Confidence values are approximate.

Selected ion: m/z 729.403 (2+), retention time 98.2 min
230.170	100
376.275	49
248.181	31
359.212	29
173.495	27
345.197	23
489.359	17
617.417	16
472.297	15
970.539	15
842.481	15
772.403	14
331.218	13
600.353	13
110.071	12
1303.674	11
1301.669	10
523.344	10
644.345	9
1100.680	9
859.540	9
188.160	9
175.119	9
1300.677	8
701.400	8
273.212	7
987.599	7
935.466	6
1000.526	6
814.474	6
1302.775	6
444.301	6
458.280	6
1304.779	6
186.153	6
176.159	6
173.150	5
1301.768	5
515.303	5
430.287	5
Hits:
1) (+229.16)-DLGEQYFK(+229.16) - very high, 99%
Molecular formula: C62[13C]8H106N12[15N]2O19; Share of listed intensity explained: 41%; Backbone bonds with an ion: 7 of 7; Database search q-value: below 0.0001; Residues whose order the peaks leave open: none
Fragment matches: y1 (376.275); y2 (523.344); y6 (1000.526); b1 (345.197); b2 (458.280); b3 (515.303); b4 (644.345); b5 (772.403); b6 (935.466); a2 (430.287); cleaved tag (230.170)

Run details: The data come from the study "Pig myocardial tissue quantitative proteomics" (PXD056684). Sample origin: Sus scrofa domesticus. Sample conditions: strain: Large White; material: myocardial tissue. Protease used: trypsin. Which instrument and fragmentation? Orbitrap Fusion and HCD.